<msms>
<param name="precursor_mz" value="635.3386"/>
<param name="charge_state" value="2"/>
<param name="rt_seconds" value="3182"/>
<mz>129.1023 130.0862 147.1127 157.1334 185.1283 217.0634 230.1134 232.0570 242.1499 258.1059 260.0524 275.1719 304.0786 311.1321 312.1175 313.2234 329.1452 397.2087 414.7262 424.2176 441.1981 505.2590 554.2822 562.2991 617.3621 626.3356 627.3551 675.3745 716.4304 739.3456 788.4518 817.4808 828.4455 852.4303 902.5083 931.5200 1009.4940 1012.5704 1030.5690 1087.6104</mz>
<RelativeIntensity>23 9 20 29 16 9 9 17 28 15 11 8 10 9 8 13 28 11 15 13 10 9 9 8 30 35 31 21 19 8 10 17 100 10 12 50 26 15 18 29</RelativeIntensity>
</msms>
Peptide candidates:
- QEAIPEDVIQK	99%
Chemical formula: C55H92N14O20
Theoretical neutral mass: 1268.6612 Da
Precursor error: +1.1 ppm
Share of listed intensity explained: 44%
Cleavages seen: 5 of 10
Protein match: Insulin-degrading enzyme (Ide, P35559)
Organism: Rattus norvegicus
Residues whose order the peaks leave open: Q1-E2, P5-I9
Matched peaks: 129.1023 = y1-H2O | 130.0862 = y1-NH3 | 147.1127 = y1 | 230.1134 = a2 | 258.1059 = b2 | 275.1719 = y2 | 311.1321 = b3-H2O | 312.1175 = b3-NH3 | 329.1452 = b3 | 414.7262 = y7^2+ | 424.2176 = b4-H2O | 441.1981 = PEDV internal | 554.2822 = PEDVI internal | 562.2991 = y10-H2O^2+ | 626.3356 = prec-H2O^2+ | 828.4455 = y7 | 1012.5704 = y9

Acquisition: The sample was taken from Rattus norvegicus. Sample details: strain: BXH6 recombinant inbred; material: liver; genotype: Tuft1 nonsense mutant. The sample was digested using trypsin. The measurements used Orbitrap Exploris 480 as the mass spectrometer and HCD for fragmentation.